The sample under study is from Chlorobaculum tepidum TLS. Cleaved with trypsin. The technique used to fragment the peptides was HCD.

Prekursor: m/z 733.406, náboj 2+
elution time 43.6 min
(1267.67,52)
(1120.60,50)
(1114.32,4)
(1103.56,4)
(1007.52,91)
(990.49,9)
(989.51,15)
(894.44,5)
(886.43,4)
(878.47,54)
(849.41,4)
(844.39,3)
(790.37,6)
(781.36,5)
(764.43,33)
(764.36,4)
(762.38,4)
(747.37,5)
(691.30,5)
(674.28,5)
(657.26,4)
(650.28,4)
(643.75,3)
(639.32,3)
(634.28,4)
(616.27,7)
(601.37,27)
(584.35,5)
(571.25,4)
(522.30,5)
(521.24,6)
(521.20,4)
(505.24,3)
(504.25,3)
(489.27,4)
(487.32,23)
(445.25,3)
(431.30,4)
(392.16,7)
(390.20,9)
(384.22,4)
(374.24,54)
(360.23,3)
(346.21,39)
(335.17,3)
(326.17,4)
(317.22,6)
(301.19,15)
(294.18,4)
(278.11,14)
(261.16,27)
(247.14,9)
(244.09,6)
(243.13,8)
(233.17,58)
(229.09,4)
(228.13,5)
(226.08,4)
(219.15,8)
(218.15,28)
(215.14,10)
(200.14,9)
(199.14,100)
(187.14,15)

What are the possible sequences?
VVFLENYNIGVAK
Match probability: 99%

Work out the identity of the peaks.
199.14 = b2; 1007.52 = y9; 233.17 = internal FL-CO; 878.47 = y8; 374.24 = y4; 1267.67 = y11; 1120.60 = y10; 346.21 = b3; 764.43 = y7; 218.15 = y2; 601.37 = y6; 261.16 = internal FL; 487.32 = y5; 989.51 = y9-H2O; 278.11 = internal NY; 215.14 = internal LE-CO; 247.14 = internal VF; 990.49 = y9-NH3; 390.20 = internal FLE; 200.14 = y2-H2O; 243.13 = internal LE; 219.15 = internal VF-CO; 392.16 = internal NYN; 317.22 = y3; 244.09 = internal EN; 228.13 = internal NI; 584.35 = y6-NH3; 489.27 = internal VFLE; 384.22 = internal NIGV; 521.20 = internal ENYN; 226.08 = internal EN-H2O; 505.24 = internal NYNI; 504.25 = internal FLEN; 360.23 = internal VFL

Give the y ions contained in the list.
y2, y3, y4, y5, y6, y7, y8, y9, y10 and y11.

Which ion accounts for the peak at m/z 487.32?
m/z 487.32 is due to y5, that is, the last 5 residues (IGVAK), charge 1+.

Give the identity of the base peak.
m/z 199.14 is b2: the first 2 residues (VV), charge 1+.